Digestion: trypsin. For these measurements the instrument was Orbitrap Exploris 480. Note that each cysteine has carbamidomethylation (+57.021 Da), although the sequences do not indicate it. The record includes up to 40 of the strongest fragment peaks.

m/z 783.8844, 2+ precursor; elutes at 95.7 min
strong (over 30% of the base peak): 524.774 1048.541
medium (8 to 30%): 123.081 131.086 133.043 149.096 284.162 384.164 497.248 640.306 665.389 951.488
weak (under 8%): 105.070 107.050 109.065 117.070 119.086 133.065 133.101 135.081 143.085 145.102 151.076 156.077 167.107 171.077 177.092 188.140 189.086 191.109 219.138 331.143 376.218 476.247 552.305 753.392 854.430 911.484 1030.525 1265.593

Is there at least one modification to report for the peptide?
Yes, as follows: methylation on E10.

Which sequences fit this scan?
STLGCPPTIE[+14.0157]IGGGGH, good, 90%

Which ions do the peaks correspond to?
immonium C(cam) (133.043), y1 (156.077), b2-H2O (171.077), b2 (189.086), b3-H2O (284.162), int LGC (331.143), y5 (384.164), y10++ (476.247), y6 (497.248), y11++ (524.774), int PPTIE[+14.0157] (552.305), y7 (640.306), int PPTIE[+14.0157]I (665.389), y8 (753.392), y9 (854.430), y10 (951.488), y11-H2O (1030.525), y11 (1048.541), y13 (1265.593)

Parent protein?
Mitochondrial phosphate carrier protein (MIR1, P23641), residues 296 to 311.

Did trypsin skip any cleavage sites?
No site was missed.

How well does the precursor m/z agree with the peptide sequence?
The theoretical value, m/z 783.8827, yields a relative error of +2.2 ppm.

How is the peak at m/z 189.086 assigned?
Identity of m/z 189.086: b2 - the first 2 residues (ST), charge 1+.